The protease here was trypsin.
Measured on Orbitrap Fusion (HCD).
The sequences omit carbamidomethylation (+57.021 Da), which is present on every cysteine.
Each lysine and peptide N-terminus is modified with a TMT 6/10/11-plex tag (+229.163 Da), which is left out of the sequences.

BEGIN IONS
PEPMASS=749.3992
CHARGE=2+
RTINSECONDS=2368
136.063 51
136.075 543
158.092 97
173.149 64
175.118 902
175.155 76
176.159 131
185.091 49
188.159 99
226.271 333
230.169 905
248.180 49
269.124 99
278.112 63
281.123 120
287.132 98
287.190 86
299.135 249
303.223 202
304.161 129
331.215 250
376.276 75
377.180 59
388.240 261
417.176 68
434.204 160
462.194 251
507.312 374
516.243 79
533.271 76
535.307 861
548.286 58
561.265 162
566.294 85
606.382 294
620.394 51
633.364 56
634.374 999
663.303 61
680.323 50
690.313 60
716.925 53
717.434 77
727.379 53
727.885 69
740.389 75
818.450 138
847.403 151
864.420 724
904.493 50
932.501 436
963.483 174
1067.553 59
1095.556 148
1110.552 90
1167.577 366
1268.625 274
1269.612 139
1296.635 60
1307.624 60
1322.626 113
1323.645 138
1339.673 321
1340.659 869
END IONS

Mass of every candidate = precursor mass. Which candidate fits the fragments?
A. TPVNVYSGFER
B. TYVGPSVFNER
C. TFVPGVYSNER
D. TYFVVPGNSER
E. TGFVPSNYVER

TGFVPSNYVER, labeled E. Matching b and y ions: 4 for A, 4 for B, 4 for C, 4 for D and 14 for E.

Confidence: 99%
Explained peaks: y1 175.118, y2 304.161, y4 566.294, y7 864.420, y8 963.483, y9 1110.552, y10 1167.577, b1 331.215, b2 388.240, b3 535.307, b4 634.374, b6 818.450, b7 932.501, b8 1095.556, y1-NH3 158.092, y2-NH3 287.132, y4-H2O 548.286, y5-NH3 663.303, y7-NH3 847.403, a1 303.223, a3 507.312, a4 606.382, precursor-H2O 2+ 740.389, int PS 185.091, int NY 278.112, int PSN-H2O 281.123, int PSN 299.135, int NYV 377.180, int PSNY 462.194, int PSNYV 561.265, imm Y 136.075, intact tag 230.169